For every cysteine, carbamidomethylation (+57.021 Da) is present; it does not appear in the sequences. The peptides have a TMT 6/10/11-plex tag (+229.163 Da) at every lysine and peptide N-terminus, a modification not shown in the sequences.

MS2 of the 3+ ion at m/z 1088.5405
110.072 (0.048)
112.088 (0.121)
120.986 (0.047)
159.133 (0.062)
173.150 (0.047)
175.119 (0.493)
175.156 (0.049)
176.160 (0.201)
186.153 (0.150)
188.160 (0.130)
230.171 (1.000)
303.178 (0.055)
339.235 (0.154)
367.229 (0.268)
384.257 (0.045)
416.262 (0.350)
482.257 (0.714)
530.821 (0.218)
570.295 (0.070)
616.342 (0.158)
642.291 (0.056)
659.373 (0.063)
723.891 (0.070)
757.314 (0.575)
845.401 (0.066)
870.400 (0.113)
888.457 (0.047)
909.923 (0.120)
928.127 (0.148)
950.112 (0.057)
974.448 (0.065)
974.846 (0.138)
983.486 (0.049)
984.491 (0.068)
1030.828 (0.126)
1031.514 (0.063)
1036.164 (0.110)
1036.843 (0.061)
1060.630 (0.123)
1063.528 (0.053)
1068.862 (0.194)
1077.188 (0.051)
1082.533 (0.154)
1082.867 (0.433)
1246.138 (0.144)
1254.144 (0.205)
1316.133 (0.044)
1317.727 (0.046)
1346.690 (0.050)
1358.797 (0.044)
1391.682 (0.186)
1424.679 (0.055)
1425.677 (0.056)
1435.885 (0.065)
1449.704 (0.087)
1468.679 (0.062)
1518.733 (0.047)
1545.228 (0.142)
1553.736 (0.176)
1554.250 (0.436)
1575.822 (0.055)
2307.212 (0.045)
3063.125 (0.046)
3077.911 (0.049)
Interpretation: HDCDLLREQYEEEQESKAELQR [0.99]
Modifications: only the fixed ones | Formula: C131[13C]8H221N37[15N]2O49S | Theoretical neutral mass: 3262.5930 Da | Share of listed intensity explained: 64%
Peak identities:
cleaved tag: 230.171
b2+: 482.257
b4+: 757.314
y1+: 175.119
precursor-NH3+++: 1082.867
y3+: 416.262
b1+: 367.229
y7++: 530.821
y18++: 1254.144
y20++: 1391.682
y5+: 616.342
a1+: 339.235
precursor-H2O+++: 1082.533
y20+++: 928.127
y7+: 1060.630
imm(R-NH3): 112.088
b5+: 870.400
y10++: 723.891
b7++: 570.295
y9++: 659.373
b3+: 642.291
y2+: 303.178
b19++: 1424.679
y11+: 1575.822
b6+: 983.486
imm(H): 110.072
y9+: 1317.727
b17-NH3++: 1316.133

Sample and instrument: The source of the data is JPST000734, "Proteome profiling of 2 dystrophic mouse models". Sample source (organism): Mus musculus. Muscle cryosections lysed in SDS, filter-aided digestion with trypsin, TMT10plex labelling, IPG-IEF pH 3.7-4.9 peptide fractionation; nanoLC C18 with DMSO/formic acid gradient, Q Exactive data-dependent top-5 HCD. Sample conditions: strain: C57BL/6 background; material: tibialis anterior muscle; health: mixed: healthy and Duchenne muscular dystrophy models; time: 16 weeks of age; multiplexed genotypes: wild type, mdx, mdx52 (3 mice each); fraction: IEF fraction 43. Enzymatic digestion was performed using trypsin. The spectra come from Q Exactive, and fragmentation was by HCD.